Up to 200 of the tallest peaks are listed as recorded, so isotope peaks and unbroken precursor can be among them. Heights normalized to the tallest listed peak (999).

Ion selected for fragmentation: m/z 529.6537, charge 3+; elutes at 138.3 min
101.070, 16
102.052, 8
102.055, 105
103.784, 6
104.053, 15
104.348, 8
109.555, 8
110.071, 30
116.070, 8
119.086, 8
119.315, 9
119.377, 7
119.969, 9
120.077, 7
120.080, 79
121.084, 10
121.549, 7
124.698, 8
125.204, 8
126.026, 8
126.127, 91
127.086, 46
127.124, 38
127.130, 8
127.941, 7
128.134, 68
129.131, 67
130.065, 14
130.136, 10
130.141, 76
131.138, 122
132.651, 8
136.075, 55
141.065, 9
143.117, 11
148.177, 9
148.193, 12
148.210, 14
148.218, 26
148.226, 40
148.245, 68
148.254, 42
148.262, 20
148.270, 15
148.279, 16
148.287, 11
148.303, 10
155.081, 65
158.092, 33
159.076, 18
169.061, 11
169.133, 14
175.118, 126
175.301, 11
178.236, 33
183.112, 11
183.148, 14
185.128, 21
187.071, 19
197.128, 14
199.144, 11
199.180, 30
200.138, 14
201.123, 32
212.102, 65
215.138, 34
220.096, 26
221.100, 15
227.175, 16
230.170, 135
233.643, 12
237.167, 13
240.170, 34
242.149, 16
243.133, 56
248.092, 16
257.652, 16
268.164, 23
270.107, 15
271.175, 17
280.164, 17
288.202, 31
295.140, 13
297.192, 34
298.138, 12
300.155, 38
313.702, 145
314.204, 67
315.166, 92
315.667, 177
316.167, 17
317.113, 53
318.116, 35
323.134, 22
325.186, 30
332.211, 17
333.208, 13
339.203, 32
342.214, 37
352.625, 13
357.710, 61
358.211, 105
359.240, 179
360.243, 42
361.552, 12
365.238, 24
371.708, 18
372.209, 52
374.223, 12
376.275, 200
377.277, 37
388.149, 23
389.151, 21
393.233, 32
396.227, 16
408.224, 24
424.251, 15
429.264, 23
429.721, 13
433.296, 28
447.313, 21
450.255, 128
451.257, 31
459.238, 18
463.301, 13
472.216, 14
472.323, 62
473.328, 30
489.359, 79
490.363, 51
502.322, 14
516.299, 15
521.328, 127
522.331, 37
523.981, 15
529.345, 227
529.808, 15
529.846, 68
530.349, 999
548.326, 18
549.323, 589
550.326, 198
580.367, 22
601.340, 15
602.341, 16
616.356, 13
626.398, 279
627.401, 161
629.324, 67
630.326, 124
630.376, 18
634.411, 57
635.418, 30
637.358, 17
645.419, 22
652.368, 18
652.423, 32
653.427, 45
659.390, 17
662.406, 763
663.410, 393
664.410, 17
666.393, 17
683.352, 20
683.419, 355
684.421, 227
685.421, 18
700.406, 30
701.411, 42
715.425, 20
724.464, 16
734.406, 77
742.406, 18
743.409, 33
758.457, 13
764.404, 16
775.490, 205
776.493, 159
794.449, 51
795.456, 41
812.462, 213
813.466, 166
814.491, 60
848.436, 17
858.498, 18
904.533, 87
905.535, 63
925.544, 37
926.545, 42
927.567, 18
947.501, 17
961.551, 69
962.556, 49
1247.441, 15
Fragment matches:
y1 +R 175.118
y2 +L 288.202
y3 +A 359.240
y4 +I 472.323
y6 +PG 626.398
y6^2 313.702
y7 +G 683.419
y7^2 342.214
y8 +E 812.462
y9 +L 925.544
b1 +(+229.16)-Y 393.233
b2 +G 450.255
b3 +V 549.323
b4 +L 662.406
b5 +L 775.490
b6 +E 904.533
b7 +G 961.551
y1-NH3 158.092
y2-NH3 271.175
y7-NH3 666.393
y8-H2O 794.449
a1 365.238
a3 521.328
a4 634.411
precursor-NH3^3 523.981
int. GP-CO 127.086
int. GP 155.081
int. EG-CO 159.076
int. EG-H2O 169.061
int. IA 185.128
int. EG 187.071
int. LL-CO 199.180
int. GPG 212.102
int. LE-CO 215.138
int. LL 227.175
int. GIA 242.149
int. LE 243.133
int. PGI 268.164
int. LEG 300.155
int. GPGI 325.186
int. PGIA 339.203
immonium E 102.055
immonium Y 136.075
cleaved tag 230.170
tag reporter 126.127
tag reporter 127.124
tag reporter 127.130
tag reporter 128.134
tag reporter 129.131
tag reporter 130.136
tag reporter 130.141
tag reporter 131.138
y6^2 iso1 314.204
y3 iso1 360.243
b2 iso1 451.257
y4 iso1 473.328
a3 iso1 522.331
b3 iso1 550.326
y6 iso1 627.401
a4 iso1 635.418
b4 iso1 663.410
b4 iso2 664.410
y7 iso1 684.421
y7 iso2 685.421
b5 iso1 776.493
y8-H2O iso1 795.456
y8 iso1 813.466
b6 iso1 905.535
y9 iso1 926.545
b7 iso1 962.556
Possible identities:
1) (+229.16)-YGVLLEGPGIALR (secure)
Modified residues: a TMT 6/10/11-plex tag on the N-terminus
Explained intensity: 60%
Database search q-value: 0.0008
Taxon: Felis catus
Neutral mass: 1585.939 Da
Cleavage: one end was not made by the enzyme

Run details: Sample source (organism): Felis catus. Conditions of this sample: material: kidney cortex. Enzymatic digestion was performed using trypsin. The instrument was Orbitrap Fusion Lumos.